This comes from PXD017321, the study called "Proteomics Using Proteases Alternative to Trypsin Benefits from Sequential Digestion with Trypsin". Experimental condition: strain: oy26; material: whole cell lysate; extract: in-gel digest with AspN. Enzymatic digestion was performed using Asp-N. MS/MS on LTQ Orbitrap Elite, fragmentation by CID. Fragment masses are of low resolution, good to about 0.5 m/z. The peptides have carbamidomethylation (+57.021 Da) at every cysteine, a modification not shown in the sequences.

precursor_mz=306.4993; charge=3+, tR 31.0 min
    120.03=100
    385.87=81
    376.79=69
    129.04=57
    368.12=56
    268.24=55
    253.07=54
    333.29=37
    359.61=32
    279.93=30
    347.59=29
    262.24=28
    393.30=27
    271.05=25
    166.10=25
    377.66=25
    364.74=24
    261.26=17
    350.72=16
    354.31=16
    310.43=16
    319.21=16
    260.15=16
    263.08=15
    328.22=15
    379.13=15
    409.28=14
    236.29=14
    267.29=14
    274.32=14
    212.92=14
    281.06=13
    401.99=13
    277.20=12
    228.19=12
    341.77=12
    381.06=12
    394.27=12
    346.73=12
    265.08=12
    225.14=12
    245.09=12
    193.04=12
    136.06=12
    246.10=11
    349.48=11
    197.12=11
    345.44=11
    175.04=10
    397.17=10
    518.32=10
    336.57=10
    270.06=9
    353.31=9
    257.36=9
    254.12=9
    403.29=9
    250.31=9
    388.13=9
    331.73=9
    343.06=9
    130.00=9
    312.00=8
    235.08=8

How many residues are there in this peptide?
Residues: 8.

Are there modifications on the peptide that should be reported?
Nope.

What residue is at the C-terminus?
F, phenylalanine.

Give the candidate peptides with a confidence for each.
DHSGKVKF
How sure: secure, 99%

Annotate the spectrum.
166.10: y1+ | 393.30: y3+ | 261.26: y4++ | 333.29: y6++ | 401.99: y7++ | 268.24: y7+++ | 253.07: b2+ | 397.17: b4+ | 376.79: b7++ | 225.14: a2+ | 120.03: F immonium